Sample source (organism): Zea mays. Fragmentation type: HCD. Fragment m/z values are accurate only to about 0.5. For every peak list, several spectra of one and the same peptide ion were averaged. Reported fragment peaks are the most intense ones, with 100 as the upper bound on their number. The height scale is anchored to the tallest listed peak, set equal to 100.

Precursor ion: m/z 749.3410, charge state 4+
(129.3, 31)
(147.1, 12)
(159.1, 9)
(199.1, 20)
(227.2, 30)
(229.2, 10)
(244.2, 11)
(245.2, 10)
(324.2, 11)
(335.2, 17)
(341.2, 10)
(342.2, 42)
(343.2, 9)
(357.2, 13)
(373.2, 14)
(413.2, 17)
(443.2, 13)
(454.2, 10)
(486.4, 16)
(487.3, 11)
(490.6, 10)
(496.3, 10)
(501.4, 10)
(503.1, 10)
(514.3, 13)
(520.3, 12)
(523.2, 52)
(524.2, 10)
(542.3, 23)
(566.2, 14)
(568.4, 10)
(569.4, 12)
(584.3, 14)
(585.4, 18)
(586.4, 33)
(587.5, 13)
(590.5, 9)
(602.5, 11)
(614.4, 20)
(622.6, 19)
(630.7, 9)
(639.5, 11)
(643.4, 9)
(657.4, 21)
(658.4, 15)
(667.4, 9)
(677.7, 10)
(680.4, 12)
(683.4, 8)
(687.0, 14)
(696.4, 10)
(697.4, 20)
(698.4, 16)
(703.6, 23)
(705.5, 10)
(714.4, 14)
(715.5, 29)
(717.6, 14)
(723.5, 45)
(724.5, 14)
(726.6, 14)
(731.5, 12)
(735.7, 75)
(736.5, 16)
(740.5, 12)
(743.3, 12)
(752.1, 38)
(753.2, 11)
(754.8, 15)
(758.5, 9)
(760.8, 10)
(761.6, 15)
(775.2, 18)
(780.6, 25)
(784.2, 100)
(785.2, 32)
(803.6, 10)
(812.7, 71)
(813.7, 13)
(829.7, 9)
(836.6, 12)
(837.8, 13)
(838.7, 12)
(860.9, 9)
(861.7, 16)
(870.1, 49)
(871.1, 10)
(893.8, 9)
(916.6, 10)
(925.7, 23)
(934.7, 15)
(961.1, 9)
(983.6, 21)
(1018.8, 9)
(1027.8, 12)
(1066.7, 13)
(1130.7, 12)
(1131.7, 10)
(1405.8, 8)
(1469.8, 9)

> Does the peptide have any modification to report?
Yes, modified as follows: oxidation on M18.

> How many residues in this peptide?
27 residues in total.

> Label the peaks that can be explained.
| m/z | ion |
|---|---|
| 147.1 | y1 |
| 335.2 | y3 |
| 586.4 | y6 |
| 723.5 | y7 |
| 836.6 | y8 |
| 983.6 | y9 |
| 1130.7 | y10 |
| 622.6 | y11++ |
| 1469.8 | y13 |
| 735.7 | y13++ |
| 784.2 | y14++ |
| 523.2 | y14+++ |
| 812.7 | y15++ |
| 870.1 | y16++ |
| 934.7 | y17++ |
| 1027.8 | y19++ |
| 229.2 | b2 |
| 486.4 | b4 |
| 614.4 | b5 |
| 715.5 | b6 |
| 129.3 | y1-H2O |
| 568.4 | y6-H2O |
| 569.4 | y6-NH3 |
| 705.5 | y7-H2O |
| 697.4 | b6-H2O |
| 587.5 | y6 13C |
| 724.5 | y7 13C |
| 1131.7 | y10 13C |

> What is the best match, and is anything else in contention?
{"IDQEQTPEDAEDGPPELM[Oxidation]FIHGGHTSK": 0.99}

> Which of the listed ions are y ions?
y1, y3, y6, y7, y8, y9, y10, y11, y13, y14, y15, y16, y17 and y19.